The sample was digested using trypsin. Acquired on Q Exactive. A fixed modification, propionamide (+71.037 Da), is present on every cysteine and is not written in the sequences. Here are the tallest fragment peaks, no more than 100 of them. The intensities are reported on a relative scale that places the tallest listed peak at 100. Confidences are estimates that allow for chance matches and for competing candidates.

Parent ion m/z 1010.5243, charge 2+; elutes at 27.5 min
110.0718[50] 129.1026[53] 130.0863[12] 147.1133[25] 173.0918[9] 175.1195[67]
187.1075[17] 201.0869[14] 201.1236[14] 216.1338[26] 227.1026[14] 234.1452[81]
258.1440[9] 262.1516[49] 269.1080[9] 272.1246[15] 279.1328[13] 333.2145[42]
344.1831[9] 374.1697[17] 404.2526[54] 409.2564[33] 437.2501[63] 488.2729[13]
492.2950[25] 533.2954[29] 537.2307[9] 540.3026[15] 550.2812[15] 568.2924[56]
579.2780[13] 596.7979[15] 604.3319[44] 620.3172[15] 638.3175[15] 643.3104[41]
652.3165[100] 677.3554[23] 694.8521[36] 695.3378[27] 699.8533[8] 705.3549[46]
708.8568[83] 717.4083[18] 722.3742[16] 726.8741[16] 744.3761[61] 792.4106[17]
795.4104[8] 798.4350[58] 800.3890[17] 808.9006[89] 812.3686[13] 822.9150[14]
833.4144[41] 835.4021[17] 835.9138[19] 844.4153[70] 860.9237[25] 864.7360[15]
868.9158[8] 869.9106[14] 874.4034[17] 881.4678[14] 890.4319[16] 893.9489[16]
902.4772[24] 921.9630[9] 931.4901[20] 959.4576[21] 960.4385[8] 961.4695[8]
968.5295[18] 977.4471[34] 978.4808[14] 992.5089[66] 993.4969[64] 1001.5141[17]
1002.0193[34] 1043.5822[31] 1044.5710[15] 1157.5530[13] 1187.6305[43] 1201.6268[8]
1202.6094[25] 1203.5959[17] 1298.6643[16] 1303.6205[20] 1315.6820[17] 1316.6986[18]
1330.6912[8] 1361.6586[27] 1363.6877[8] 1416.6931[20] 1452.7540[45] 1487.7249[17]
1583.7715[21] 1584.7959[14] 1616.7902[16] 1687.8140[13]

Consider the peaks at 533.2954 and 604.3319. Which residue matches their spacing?
Spacing 71.0365 -> alanine (A), residue mass 71.0371.

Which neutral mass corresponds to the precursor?
2019.034 Da, calculated as (m/z − 1.00728) × 2.

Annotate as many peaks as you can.
y1 at 147.1133, y2 at 234.1452, y3 at 333.2145, y4 at 404.2526, y5 at 533.2954, y6 at 604.3319, y7 at 717.4083, y10 at 1043.5822, y12 at 1187.6305, y13 at 1315.6820, y14 at 1452.7540, y14(2+) at 726.8741, y15 at 1583.7715, y15(2+) at 792.4106, y16(2+) at 860.9237, b2 at 187.1075, b4 at 437.2501, b5 at 568.2924, b6 at 705.3549, b7 at 833.4144, b8 at 890.4319, b9 at 977.4471, b12 at 1303.6205, b12(2+) at 652.3165, b13 at 1416.6931, b13(2+) at 708.8568, b14 at 1487.7249, b14(2+) at 744.3761, b15 at 1616.7902, b15(2+) at 808.9006, b16 at 1687.8140, b16(2+) at 844.4153, b17(2+) at 893.9489, y1-H2O at 129.1026, y1-NH3 at 130.0863, y2-H2O at 216.1338, y13-NH3 at 1298.6643, b5-H2O at 550.2812, b9-H2O at 959.4576, b9-NH3 at 960.4385, b11-H2O at 1157.5530, b11-H2O(2+) at 579.2780, b12-H2O(2+) at 643.3104, b13-H2O(2+) at 699.8533, b15-NH3(2+) at 800.3890, b16-H2O(2+) at 835.4021, b16-NH3(2+) at 835.9138, a4 at 409.2564, a6 at 677.3554, precursor-H2O(2+) at 1001.5141, precursor-NH3(2+) at 1002.0193, internal AE-CO at 173.0918, internal AE at 201.0869, internal SL at 201.1236, internal AVS at 258.1440, internal HM at 269.1080, internal AEA at 272.1246, imm. H at 110.0718

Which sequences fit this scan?
VSLHMHQGSPTQIAEAVSK
Match probability: 0.99

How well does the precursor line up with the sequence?
With a calculated m/z of 1010.5177, the error comes to +6.6 ppm.

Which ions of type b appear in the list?
b2, b4, b5, b6, b7, b8, b9, b12, b13, b14, b15, b16 and b17.